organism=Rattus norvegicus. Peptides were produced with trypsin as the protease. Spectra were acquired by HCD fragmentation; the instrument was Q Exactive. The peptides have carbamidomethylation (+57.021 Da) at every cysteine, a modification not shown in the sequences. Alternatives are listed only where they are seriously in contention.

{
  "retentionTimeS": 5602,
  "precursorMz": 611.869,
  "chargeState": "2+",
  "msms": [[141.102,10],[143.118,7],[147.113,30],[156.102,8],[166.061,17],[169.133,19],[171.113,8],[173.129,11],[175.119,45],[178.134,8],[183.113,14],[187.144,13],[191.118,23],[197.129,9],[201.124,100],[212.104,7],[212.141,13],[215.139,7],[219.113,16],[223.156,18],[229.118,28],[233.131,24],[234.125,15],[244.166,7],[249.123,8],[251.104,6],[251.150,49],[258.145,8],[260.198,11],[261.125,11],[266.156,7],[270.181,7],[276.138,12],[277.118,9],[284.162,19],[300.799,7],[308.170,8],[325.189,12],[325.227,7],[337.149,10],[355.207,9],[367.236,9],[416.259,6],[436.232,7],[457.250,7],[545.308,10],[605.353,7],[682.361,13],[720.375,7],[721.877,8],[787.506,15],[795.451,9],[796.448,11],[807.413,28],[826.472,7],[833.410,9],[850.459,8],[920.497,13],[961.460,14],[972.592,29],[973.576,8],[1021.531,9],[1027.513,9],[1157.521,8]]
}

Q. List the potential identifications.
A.
1. LHGQPVAFLLK (confidence 99%)

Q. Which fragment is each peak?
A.
y1 147.11
y2 260.20
y7 787.51
y9 972.59
b2 251.15
b3 308.17
b4 436.23
b8 850.46
a2 223.16